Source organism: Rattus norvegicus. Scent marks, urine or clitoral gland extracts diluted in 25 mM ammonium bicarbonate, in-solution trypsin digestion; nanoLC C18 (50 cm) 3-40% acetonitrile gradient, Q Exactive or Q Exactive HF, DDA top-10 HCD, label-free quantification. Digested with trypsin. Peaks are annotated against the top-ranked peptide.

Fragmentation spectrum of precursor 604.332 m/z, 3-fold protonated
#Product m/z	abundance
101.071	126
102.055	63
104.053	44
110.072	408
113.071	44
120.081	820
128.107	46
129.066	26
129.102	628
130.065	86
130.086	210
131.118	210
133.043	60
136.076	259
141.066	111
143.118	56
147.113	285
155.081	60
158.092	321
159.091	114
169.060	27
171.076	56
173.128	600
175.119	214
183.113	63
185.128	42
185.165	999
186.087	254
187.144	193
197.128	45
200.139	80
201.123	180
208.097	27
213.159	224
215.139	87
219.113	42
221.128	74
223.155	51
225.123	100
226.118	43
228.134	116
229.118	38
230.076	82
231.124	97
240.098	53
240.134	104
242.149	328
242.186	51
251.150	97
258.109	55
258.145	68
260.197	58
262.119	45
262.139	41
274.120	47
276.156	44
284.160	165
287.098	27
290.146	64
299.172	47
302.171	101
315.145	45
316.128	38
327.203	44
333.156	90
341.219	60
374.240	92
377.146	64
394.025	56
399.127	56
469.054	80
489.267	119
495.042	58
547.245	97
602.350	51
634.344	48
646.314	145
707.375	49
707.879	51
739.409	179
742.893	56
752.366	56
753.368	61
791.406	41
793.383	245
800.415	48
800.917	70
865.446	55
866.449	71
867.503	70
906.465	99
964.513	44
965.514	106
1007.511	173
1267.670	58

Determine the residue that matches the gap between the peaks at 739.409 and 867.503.
The gap is 128.094, which matches lysine (K), residue mass 128.095.

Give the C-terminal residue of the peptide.
Lysine (K)

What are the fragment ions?
185.165  a2
120.081  immonium F
129.102  y1-H2O
110.072  immonium H
147.113  y1
213.159  b2
130.086  y1-NH3
739.409  y6
489.267  y4
374.240  y3
333.156  NAF internal
867.503  y7
377.146  FND internal
260.197  y2
742.893  y13++
242.186  y2-H2O
602.350  y5
707.879  y12++ M+1
707.375  y12++
299.172  INA internal
327.203  b3
791.406  y14-NH3++
287.098  NDG internal

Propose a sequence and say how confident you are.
{"VINAFNDGLKHLDNLK": 0.99}

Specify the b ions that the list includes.
b2 and b3.